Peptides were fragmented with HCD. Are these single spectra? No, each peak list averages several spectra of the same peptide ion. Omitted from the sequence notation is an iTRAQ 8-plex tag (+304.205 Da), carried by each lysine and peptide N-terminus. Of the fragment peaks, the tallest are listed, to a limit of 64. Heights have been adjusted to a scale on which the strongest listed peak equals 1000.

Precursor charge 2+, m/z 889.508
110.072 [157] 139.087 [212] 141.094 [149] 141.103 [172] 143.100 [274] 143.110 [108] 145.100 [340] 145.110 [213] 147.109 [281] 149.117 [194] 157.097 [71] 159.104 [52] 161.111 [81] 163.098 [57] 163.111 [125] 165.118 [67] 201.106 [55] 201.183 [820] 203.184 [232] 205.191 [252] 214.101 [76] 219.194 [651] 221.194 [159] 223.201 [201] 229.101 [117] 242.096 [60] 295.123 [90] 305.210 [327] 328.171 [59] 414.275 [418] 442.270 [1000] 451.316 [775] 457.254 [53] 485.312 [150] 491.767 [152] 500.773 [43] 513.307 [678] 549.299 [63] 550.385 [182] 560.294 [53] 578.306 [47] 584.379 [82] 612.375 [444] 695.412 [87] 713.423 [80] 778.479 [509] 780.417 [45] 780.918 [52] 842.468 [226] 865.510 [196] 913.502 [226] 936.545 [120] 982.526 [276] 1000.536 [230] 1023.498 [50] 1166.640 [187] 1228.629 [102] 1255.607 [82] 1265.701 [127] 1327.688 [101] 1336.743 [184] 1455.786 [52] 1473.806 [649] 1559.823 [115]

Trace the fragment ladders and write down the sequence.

A precursor at m/z 889.508 with charge 2+ means a neutral mass of 1777.001 Da.

y-ion series, C-terminus onward, starting at 19.018 (water plus a proton):
y1 451.316: +432.298 = K(+304.21)
y2 550.385: +99.069 = V
y4 778.479: +228.094 = possibly D + L/I, or E + V, or M + P, or N + N (order not shown)
y5 865.510: +87.031 = S
y6 936.545: +71.035 = A
y8 1166.640: +230.095 = possibly E + T, or M + V (order not shown)
y9 1265.701: +99.061 = V
y10 1336.743: +71.042 = A
From the end of the y ladder to the whole peptide (MH+): 441.27 = H with the terminal +304.21

Here is the b series, read from the N-terminus and starting from a proton (1.007):
b1 442.270: +441.263 = H with the terminal +304.21
b2 513.307: +71.037 = A
b3 612.375: +99.068 = V
b4 713.423: +101.048 = T
b5 842.468: +129.045 = E
b6 913.502: +71.034 = A
b7 1000.536: +87.034 = S
b9 1228.629: +228.093 = possibly D + L/I, or E + V, or M + P, or N + N (order not shown)
b10 1327.688: +99.059 = V
Remaining mass between the last b ion and MH+ - H2O: 432.31 = K(+304.21)

Combined: HAVTEAS<gap 228.093>VK. These steps give only the mass of each gap.

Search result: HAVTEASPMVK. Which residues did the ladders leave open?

228.093 Da is PM, whose residues add up to 228.093.
Whole peptide: calculated 1777.002 Da, measured 1777.001.

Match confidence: 99%
Interpreted peaks: 451.32 is y1; 550.39 is y2; 778.48 is y4; 865.51 is y5; 936.55 is y6; 1166.64 is y8; 1265.70 is y9; 1336.74 is y10; 442.27 is b1; 513.31 is b2; 612.38 is b3; 713.42 is b4; 842.47 is b5; 913.50 is b6; 457.25 is b6++; 1000.54 is b7; 500.77 is b7++; 549.30 is b8++; 1228.63 is b9; 1327.69 is b10; 695.41 is b4-H2O; 982.53 is b7-H2O; 491.77 is b7-H2O++; 414.28 is a1; 485.31 is a2; 584.38 is a3; 201.11 is int(PM-CO); 229.10 is int(PM); 328.17 is int(PMV); 110.07 is imm H; 305.21 is whole tag